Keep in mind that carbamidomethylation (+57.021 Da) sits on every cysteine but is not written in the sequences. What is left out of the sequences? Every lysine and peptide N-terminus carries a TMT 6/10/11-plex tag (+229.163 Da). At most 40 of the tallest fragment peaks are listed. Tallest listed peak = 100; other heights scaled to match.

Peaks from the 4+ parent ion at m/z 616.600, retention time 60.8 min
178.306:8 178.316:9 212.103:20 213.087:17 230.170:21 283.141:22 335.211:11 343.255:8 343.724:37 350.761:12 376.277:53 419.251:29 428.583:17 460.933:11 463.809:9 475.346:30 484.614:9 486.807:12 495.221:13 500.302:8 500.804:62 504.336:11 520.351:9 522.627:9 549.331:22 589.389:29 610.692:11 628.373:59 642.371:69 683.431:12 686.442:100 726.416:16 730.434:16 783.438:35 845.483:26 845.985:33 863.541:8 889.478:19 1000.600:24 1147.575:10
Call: KFEHPWPANPDPNVK
Certainty: 99%
Molecular formula: C107[13C]12H178N25[15N]3O28
Share of listed intensity explained: 70%
Bond coverage: 11 of 14
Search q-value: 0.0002
Observed mass: 2462.371 Da
Residues whose order the peaks leave open: K1-E3, P10-D11
Labelled peaks: 376.28 y1, 475.35 y2, 589.39 y3, 686.44 y4, 343.72 y4 2+, 863.54 b3, 1000.60 b4, 500.80 b4 2+, 549.33 b5 2+, 642.37 b6 2+, 428.58 b6 3+, 460.93 b7 3+, 726.42 b8 2+, 484.61 b8 3+, 783.44 b9 2+, 522.63 b9 3+, 889.48 b11 2+, 335.21 y4-NH3 2+, 212.10 int NP, 213.09 int PD, 283.14 int PAN, 495.22 int PANPD, 230.17 whole tag

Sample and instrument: The origin of the sample is Arabidopsis thaliana. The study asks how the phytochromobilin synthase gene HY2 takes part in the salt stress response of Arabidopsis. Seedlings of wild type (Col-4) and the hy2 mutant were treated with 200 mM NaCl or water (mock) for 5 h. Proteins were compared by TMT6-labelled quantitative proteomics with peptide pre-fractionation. Seedlings lysed in urea/SDS buffer, FASP digestion, TMT6 labelling, offline pre-fractionation on Ultimate 3000, nano-LC-MS/MS on Orbitrap Fusion Lumos with EASY-nLC; Proteome Discoverer 2.1 and Scaffold Q+. The sample: strain: Col-4; material: seedlings; genotype: wild type; medium: half-strength Murashige and Skoog, 1% sucrose, agar; fraction: 5. Protein cleavage by trypsin. Instrument: Orbitrap Fusion Lumos (fragmentation by HCD).